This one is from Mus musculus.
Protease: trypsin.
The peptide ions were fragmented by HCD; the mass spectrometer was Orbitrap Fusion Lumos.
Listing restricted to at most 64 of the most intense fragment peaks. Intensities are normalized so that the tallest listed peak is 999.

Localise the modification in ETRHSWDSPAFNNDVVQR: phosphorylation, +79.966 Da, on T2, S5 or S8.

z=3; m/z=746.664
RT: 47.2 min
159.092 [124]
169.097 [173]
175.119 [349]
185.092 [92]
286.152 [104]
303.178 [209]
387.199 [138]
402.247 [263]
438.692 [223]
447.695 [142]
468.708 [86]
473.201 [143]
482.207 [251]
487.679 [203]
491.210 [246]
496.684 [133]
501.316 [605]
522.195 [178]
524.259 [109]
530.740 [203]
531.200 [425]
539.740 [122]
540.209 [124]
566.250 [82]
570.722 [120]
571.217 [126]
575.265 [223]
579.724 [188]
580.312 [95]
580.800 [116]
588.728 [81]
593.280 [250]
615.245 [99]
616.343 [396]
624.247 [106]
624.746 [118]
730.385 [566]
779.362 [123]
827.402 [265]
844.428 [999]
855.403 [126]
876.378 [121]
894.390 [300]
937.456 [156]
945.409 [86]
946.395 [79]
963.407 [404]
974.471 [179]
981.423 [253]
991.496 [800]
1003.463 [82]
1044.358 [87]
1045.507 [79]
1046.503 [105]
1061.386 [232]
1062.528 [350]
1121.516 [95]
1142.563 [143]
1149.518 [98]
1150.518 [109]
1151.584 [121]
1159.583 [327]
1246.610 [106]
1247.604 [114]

Ion(s) b(3) at 387.199 and b(4) at 524.259: match for S5, no match for T2. Ion evidence (b(7) 2+ at 496.684 and y(11) at 1246.610) fits S5, not S8. It sits on S5: ETRHS(+79.97)WDSPAFNNDVVQR.

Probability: 98%
Assigned peaks: 175.119 [y(1)], 303.178 [y(2)], 402.247 [y(3)], 501.316 [y(4)], 616.343 [y(5)], 730.385 [y(6)], 844.428 [y(7)], 991.496 [y(8)], 1062.528 [y(9)], 1159.583 [y(10)], 1246.610 [y(11)], 387.199 [b(3)], 524.259 [b(4)], 496.684 [b(7) 2+], 588.728 [b(9) 2+], 624.247 [b(10) 2+], 286.152 [y(2)-NH3], 827.402 [y(7)-NH3], 974.471 [y(8)-NH3], 1045.507 [y(9)-NH3], 1142.563 [y(10)-NH3], 593.280 [b(5)-H3PO4], 779.362 [b(6)-H3PO4], 894.390 [b(7)-H3PO4], 447.695 [b(7)-H3PO4 2+], 487.679 [b(7)-H2O 2+], 981.423 [b(8)-H3PO4], 1061.386 [b(8)-H2O], 491.210 [b(8)-H3PO4 2+], 531.200 [b(8)-H2O 2+], 539.740 [b(9)-H3PO4 2+], 579.724 [b(9)-H2O 2+], 1149.518 [b(10)-H3PO4], 615.245 [b(10)-H2O 2+], 169.097 [int PA], 185.092 [int SP], 159.092 [immonium W], 624.746 [b(10) 2+ isotope], 1150.518 [b(10)-H3PO4 isotope], 1247.604 [y(11) isotope]